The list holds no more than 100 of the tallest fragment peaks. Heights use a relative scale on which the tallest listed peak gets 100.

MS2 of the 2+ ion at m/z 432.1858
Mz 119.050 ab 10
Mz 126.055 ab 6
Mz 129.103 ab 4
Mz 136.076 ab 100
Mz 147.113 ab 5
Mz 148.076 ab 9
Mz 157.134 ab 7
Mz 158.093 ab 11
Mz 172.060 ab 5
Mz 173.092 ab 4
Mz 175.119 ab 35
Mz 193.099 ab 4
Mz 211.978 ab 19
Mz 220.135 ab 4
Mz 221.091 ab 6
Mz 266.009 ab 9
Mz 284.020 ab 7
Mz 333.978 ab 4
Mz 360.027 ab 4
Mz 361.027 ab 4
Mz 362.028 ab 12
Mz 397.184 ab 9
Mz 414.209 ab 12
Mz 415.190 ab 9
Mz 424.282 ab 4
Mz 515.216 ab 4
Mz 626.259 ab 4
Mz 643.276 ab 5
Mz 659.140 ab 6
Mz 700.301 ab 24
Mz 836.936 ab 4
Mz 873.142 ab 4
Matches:
1. YGQNN(-nh3)ER [35%]
2. YGQN(-nh3)NER [30%]
Observed mass: 862.357 Da
Peak assignments for the first candidate:
mz,ion
136.076,Y immonium
175.119,y1
700.301,y6
158.093,y1-NH3
221.091,b2
643.276,y5
626.259,y5-NH3
515.216,y4
193.099,a2

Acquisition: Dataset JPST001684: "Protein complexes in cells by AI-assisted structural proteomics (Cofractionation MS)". Origin (species): Bacillus subtilis subsp. subtilis str. 168. Experimental condition: strain: 168. The digesting enzyme was trypsin. What were the spectra measured on? Q Exactive.